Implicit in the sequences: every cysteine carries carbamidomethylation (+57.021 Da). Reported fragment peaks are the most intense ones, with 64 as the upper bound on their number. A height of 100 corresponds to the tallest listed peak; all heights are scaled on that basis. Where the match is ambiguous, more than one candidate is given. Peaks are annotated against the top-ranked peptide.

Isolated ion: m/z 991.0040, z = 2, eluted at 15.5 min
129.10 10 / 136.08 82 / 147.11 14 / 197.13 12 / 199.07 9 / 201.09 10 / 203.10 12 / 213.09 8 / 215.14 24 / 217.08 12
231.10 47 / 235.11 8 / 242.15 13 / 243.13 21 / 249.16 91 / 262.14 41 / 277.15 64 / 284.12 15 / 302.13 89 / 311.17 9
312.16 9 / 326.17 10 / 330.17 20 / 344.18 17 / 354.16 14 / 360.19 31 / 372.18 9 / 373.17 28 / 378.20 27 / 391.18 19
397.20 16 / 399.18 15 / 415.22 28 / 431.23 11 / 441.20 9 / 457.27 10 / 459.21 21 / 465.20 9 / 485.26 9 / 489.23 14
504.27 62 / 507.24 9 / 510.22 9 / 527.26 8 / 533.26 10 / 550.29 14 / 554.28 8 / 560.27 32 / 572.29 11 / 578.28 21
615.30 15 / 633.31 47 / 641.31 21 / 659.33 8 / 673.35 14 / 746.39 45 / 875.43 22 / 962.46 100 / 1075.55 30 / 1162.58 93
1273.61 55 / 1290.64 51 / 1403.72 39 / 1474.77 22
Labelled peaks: y1 147.11, y2 262.14, y3 391.18, y4 504.27, y5 633.31, y6 746.39, y7 875.43, y8 962.46, y9 1075.55, y10 1162.58, y11 1290.64, y12 1403.72, y13 1474.77, b2 277.15, b3 378.20, b4 507.24, b5 578.28, y1-H2O 129.10, y3-H2O 373.17, y5-H2O 615.30, y11-NH3 1273.61, b3-H2O 360.19, b4-H2O 489.23, b5-H2O 560.27, b6-H2O 673.35, a2 249.16, a5 550.29, int LT-H2O 197.13, int SE-H2O 199.07, int EA 201.09, int TE-CO 203.10, int TE-H2O 213.09, int LT 215.14, int SE 217.08, int TE 231.10, int LQ 242.15, int EL 243.13, int TEA-H2O 284.12, int TEA 302.13, int ISE-H2O 312.16, int LTE-H2O 326.17, int ISE 330.17, int LTE 344.18, int ELE-H2O 354.16, int ELE 372.18, int LTEA 415.22, int SELE 459.21, int ELEL 485.26, imm. Y 136.08
Candidates: {"YLTEALQSISELELEDK": "high, 99%"}
Chemical formula: C87H141N19O33
Precursor mass error: -0.2 ppm
Explained intensity: 90%
Cleavages seen: 15 of 16
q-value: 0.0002

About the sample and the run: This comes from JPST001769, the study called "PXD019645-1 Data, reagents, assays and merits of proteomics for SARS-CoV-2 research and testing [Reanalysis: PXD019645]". Digested with trypsin. The mass spectrometer used for acquisition was Orbitrap Fusion Lumos.